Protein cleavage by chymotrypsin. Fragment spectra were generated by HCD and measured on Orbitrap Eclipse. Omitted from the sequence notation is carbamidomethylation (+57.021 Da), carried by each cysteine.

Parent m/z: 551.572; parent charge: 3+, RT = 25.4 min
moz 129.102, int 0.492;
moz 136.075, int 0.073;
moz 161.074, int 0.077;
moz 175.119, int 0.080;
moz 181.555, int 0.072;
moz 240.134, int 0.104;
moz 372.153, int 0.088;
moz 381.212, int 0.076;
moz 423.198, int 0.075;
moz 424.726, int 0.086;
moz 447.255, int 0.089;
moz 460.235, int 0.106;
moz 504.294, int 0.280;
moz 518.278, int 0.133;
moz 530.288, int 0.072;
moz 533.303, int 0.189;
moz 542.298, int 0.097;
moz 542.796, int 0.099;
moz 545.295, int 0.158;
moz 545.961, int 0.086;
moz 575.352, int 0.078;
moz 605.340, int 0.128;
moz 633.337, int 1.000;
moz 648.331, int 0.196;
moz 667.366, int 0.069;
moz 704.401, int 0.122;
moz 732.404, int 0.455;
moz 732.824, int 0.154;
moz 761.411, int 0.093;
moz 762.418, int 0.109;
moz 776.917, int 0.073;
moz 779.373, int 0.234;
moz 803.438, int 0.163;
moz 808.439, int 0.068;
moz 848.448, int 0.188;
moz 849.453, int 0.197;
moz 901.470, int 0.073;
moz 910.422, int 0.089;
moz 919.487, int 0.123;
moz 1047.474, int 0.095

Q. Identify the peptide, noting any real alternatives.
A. GMCKEHMMDGVTTR
Probability correct: 0.99
Other possibilities: n/a

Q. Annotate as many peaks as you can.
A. y7 (779.373), y6 (648.331), y5 (533.303), y12++ (732.824), y9 (1047.474), y8 (910.422), b6++ (372.153), y1 (175.119), a2 (161.074)